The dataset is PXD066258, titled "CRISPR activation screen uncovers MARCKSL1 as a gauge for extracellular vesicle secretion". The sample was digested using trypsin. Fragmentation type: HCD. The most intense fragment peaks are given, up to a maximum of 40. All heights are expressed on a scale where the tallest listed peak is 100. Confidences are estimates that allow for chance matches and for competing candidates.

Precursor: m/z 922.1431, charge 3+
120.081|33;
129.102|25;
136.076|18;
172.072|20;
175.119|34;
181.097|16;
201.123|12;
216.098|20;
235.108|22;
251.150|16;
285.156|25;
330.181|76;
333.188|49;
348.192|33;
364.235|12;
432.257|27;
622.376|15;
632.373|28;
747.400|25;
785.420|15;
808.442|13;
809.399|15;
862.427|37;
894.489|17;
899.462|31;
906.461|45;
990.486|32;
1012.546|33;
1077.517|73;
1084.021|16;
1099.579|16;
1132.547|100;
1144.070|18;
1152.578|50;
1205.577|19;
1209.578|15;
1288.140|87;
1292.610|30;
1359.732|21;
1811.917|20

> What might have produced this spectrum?
FSILPPKLFSDGGLSQSQDDSIVGTR - very strong

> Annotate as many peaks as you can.
| m/z | ion |
|---|---|
| 120.081 | immonium F |
| 175.119 | y1+ |
| 201.123 | int. SI |
| 216.098 | int. SQ |
| 235.108 | b2+ |
| 330.181 | b3-H2O+ |
| 333.188 | y3+ |
| 348.192 | b3+ |
| 432.257 | y4+ |
| 632.373 | y6+ |
| 747.400 | y7+ |
| 862.427 | y8+ |
| 990.486 | y9+ |
| 1077.517 | y10+ |
| 1144.070 | y22-NH3++ |
| 1152.578 | y22++ |
| 1205.577 | y11+ |
| 1292.610 | y12+ |
| 1359.732 | b13+ |

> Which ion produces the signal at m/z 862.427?
The peak at m/z 862.427 is y8+: the last 8 residues (DDSIVGTR), charge 1+.